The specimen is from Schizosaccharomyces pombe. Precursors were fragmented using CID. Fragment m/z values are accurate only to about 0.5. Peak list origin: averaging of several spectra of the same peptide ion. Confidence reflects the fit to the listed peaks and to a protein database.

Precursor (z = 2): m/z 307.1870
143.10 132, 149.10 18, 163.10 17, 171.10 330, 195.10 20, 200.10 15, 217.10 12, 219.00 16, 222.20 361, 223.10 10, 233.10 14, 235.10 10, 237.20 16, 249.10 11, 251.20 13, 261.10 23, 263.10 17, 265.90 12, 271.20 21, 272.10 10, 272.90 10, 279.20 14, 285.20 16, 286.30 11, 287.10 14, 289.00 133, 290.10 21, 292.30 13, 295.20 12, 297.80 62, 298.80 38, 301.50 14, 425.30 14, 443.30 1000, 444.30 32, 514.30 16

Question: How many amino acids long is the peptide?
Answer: 7 amino acid residues.

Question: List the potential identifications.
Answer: VAPGAAK (prob. 0.90)

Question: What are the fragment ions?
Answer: y5 (443.30) | y5++ (222.20) | b2 (171.10) | y3 (289.00) | a2 (143.10) | y5 M+1 (444.30) | y3-H2O (271.20)

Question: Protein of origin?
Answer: Elongation factor 1-alpha-A (tef101, P0CT53), residues 442 to 448 (shared; other genes: 2).

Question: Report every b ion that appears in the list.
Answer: b2.